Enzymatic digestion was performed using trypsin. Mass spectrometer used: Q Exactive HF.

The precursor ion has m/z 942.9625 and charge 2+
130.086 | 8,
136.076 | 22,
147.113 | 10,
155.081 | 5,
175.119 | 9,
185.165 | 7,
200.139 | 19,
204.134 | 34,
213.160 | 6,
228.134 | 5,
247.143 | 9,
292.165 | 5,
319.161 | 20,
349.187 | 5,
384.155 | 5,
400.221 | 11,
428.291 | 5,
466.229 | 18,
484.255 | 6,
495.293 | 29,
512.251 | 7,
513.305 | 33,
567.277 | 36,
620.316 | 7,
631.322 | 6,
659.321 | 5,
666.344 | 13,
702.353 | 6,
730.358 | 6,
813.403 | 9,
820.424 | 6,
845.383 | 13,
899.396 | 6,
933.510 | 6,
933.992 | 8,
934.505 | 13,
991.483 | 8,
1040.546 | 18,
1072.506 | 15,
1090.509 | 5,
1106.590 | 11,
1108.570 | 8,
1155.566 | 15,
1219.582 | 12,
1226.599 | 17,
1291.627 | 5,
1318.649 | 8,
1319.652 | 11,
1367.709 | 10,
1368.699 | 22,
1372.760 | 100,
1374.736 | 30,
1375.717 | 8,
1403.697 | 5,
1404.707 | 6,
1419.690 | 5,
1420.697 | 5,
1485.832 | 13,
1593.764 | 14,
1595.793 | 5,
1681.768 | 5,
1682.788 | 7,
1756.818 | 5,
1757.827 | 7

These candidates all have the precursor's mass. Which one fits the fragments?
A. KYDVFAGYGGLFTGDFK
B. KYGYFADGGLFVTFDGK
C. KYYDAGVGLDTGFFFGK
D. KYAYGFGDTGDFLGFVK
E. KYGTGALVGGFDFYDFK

Answer: B

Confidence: 99%
What each peak is: 147.11 y1; 204.13 y2; 319.16 y3; 466.23 y4; 567.28 y5; 666.34 y6; 813.40 y7; 1040.55 y10; 1155.57 y11; 1226.60 y12; 1593.76 y15; 1756.82 y16; 292.17 b2; 349.19 b3; 512.25 b4; 659.32 b5; 730.36 b6; 845.38 b7; 1072.51 b10; 1219.58 b11; 1318.65 b12; 1419.69 b13; 130.09 y1-NH3; 484.26 a4; 631.32 a5; 228.13 internal GGL; 247.14 internal FV; 384.16 internal YGY; 136.08 imm. Y; 1319.65 b12 isotope; 1420.70 b13 isotope; 1757.83 y16 isotope